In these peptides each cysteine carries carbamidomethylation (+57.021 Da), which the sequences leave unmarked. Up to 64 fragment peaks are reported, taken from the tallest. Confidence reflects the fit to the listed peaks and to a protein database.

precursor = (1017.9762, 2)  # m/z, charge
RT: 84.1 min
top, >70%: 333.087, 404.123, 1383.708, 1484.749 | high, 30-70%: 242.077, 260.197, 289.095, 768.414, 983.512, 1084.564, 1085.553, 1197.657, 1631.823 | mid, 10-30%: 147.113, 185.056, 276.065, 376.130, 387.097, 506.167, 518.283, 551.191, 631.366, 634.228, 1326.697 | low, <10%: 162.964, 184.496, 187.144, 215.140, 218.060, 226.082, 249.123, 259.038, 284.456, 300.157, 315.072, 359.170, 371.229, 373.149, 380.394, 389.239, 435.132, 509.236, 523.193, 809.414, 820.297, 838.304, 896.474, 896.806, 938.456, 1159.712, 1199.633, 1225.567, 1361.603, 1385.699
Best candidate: DCGAFTGEITSQHLEELK (0.99)
Molecular formula: C86H135N23O32S | Mass error: +0.7 ppm | Cleavages seen: 14 of 17 | Residues the ladder does not order: D1-C2, S11-H13
Fragment annotation: y1 (147.113) | y2 (260.197) | y3 (389.239) | y4 (518.283) | y5 (631.366) | y8 (983.512) | y9 (1084.564) | y10 (1197.657) | y11 (1326.697) | y12 (1383.708) | y13 (1484.749) | y14 (1631.823) | b2 (276.065) | b3 (333.087) | b4 (404.123) | b5 (551.191) | b8 (838.304) | y3-H2O (371.229) | b3-H2O (315.072) | b6-H2O (634.228) | b8-H2O (820.297) | a4 (376.130) | a5 (523.193) | int(IT-CO) (187.144) | int(IT) (215.140) | int(CG) (218.060) | int(FT) (249.123) | int(CGA) (289.095) | int(GEI) (300.157) | int(HLEE) (509.236)

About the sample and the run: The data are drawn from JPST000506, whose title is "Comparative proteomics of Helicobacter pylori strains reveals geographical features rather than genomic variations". Conditions of this sample: organism: Helicobacter pylori. Proteins were proteolysed with trypsin.